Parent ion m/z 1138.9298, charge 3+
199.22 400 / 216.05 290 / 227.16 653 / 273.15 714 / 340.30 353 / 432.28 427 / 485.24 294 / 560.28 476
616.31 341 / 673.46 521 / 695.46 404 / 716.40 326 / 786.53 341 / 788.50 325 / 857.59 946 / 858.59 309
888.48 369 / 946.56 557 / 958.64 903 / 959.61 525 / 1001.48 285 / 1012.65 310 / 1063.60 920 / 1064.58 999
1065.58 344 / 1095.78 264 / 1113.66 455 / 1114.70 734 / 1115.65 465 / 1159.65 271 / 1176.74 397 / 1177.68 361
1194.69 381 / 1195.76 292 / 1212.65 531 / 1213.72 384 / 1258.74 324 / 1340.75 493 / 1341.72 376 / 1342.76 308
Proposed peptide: ILIIGSHYDTVQTTNGVDDNGSGVTALLQTLAK
Est. probability: 90%
Competing matches: none in contention
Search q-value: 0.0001 | Measured neutral mass: 3413.768 Da
Explained peaks: 857.59 (y8), 1063.60 (y31+++), 958.64 (y9), 1114.70 (y11), 227.16 (b2), 1212.65 (b11), 959.61 (y9 isotope), 673.46 (y6), 1340.75 (b12), 560.28 (y5), 1115.65 (y11 isotope), 1113.66 (b10), 432.28 (y4), 199.22 (a2), 1213.72 (b11 isotope), 1194.69 (b11-H2O), 1341.72 (b12 isotope), 340.30 (b3), 786.53 (y7), 1258.74 (y13), 1012.65 (b9), 858.59 (y8 isotope), 1195.76 (b11-H2O isotope)

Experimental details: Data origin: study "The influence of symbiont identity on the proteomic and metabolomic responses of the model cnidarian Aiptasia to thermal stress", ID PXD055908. Biological source: Exaiptasia diaphana. The sample: material: host tissue fraction (symbionts removed). Digest: trypsin. Instrument: Orbitrap Fusion Lumos; fragmentation: HCD. Fragment masses are of low resolution, good to about 0.5 m/z.